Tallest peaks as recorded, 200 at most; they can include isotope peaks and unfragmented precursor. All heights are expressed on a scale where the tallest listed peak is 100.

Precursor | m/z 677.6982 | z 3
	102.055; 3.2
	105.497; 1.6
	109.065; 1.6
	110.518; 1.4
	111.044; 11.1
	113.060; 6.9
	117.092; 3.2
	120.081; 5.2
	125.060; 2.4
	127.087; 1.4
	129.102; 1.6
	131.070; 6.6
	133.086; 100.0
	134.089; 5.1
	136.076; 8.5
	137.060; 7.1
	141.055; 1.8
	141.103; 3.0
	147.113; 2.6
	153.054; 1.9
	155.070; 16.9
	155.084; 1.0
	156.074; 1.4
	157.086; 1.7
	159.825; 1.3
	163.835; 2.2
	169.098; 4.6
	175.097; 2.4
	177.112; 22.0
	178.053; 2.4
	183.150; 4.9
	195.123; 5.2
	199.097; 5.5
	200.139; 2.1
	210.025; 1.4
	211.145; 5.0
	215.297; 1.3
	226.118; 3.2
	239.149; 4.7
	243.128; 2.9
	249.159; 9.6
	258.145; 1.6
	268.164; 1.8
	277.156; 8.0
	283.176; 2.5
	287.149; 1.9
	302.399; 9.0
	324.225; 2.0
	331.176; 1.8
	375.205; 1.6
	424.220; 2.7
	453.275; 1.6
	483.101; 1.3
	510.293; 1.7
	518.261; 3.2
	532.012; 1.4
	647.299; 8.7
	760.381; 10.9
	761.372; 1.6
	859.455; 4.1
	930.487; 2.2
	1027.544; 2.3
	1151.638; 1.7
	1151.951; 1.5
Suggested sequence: IYFAPLLEGPAVIENQEK, probability 0.50 / IYFAPLLEGPAVLENQEK, probability 0.50
Measured neutral mass: 2030.073 Da
Assigned peaks (best match): [(147.113, "y1"), (518.261, "y4"), (647.299, "y5"), (760.381, "y6"), (859.455, "y7"), (930.487, "y8"), (1027.544, "y9"), (277.156, "b2"), (424.220, "b3"), (129.102, "y1-H2O"), (258.145, "y2-H2O"), (249.159, "a2"), (226.118, "int(GPA)"), (268.164, "int(PAV)"), (453.275, "int(PLLE)"), (510.293, "int(PLLEG)"), (102.055, "imm(E)"), (120.081, "imm(F)"), (136.076, "imm(Y)")]

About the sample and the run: Proteolytic enzyme: trypsin. Instrument used: Orbitrap Fusion. Processing: isotope clusters collapsed and converted to charge 1; other peaks left as measured.